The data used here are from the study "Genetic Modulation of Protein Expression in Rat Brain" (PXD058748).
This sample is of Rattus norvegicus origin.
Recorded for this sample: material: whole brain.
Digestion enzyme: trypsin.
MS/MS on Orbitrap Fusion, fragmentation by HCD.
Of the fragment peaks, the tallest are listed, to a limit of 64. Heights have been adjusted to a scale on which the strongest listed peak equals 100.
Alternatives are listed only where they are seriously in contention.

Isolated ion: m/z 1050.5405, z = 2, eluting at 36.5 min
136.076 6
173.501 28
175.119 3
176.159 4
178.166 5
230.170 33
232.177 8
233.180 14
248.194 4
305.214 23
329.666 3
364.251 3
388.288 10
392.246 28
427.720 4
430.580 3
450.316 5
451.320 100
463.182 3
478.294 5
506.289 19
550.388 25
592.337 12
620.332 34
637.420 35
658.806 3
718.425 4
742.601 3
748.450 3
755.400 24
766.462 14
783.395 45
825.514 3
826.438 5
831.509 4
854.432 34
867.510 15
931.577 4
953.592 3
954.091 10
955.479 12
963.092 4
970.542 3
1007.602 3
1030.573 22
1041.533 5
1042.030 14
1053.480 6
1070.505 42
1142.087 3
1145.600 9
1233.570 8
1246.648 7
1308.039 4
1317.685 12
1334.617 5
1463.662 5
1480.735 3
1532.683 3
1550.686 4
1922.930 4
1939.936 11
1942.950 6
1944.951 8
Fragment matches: 451.320 [y1], 550.388 [y2], 637.420 [y3], 766.462 [y4], 867.510 [y5], 1030.573 [y6], 1145.600 [y7], 1246.648 [y8], 1317.685 [y9], 1480.735 [y10], 392.246 [b1], 506.289 [b2], 620.332 [b3], 783.395 [b4], 854.432 [b5], 955.479 [b6], 1070.505 [b7], 1233.570 [b8], 1334.617 [b9], 1463.662 [b10], 1550.686 [b11], 748.450 [y4-H2O], 1053.480 [b7-NH3], 1532.683 [b11-H2O], 364.251 [a1], 478.294 [a2], 592.337 [a3], 755.400 [a4], 826.438 [a5], 1041.533 [precursor-H2O(2+)], 1042.030 [precursor-NH3(2+)], 136.076 [immonium Y], 305.214 [tag ion]
Sequence: (+304.21)-SNNYATDYTESVK(+304.21)
Chance of being right: 0.99
Theoretical neutral mass: 2099.0668 Da; Explained intensity: 74%; Backbone bonds with an ion: 12 of 12; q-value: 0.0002; Precursor neutral mass: 2099.066 Da